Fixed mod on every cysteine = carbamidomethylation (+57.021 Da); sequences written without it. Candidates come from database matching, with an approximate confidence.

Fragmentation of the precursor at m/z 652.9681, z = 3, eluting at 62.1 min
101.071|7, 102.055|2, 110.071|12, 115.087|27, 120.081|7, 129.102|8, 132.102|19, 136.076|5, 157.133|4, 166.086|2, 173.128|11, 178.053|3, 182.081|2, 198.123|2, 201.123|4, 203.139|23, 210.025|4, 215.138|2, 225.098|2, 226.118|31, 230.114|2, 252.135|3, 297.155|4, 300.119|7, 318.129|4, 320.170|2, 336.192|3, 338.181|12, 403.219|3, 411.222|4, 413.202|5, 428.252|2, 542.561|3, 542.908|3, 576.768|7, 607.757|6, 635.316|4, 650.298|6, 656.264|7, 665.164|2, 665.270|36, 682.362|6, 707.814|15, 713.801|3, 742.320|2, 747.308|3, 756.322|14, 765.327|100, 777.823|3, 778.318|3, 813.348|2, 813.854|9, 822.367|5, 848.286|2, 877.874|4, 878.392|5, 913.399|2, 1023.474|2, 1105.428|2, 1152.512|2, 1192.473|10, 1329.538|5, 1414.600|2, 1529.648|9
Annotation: 132.102 [y1 +L], 203.139 [y2 +A], 428.252 [y4 +PQ], 201.123 [b2 +TV], 338.181 [b3 +H], 682.362 [b6 +STR], 1023.474 [b9 +PED], 576.768 [b10++ +E], 650.298 [b11++ +F], 707.814 [b12++ +D], 1529.648 [b13 +D], 765.327 [b13++], 813.854 [b14++ +P], 877.874 [b15++ +Q], 913.399 [b16++ +A], 411.222 [y4-NH3], 320.170 [b3-H2O], 756.322 [b13-H2O++], 173.128 [a2], 198.123 [int PQ-CO], 225.098 [int HS], 226.118 [int PQ], 297.155 [int PQA], 101.071 [Q immonium], 102.055 [E immonium], 110.071 [H immonium], 120.081 [F immonium]
Proposed peptides:
  TVHSTRPEDEFDDPQAL | 99%
Bond coverage: 11 of 16; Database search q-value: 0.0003; From protein: Lethal(2) giant larvae protein homolog 1 (LLGL1, Q15334); Observed mass: 1955.882 Da; Order not shown by the fragments: T1-V2, S4-R6, P7-D9

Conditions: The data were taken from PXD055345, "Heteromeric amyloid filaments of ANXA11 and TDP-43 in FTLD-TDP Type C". Sample: Homo sapiens. The sample: material: prefrontal cortex, sarkosyl-insoluble filament extract; clinical group: FTLD-TDP type C; extract: sarkosyl-insoluble, chymotrypsin digest; fraction: 1. The enzyme used for digestion was chymotrypsin. Mass spectrometer: Q Exactive Plus. Fragmentation method: HCD.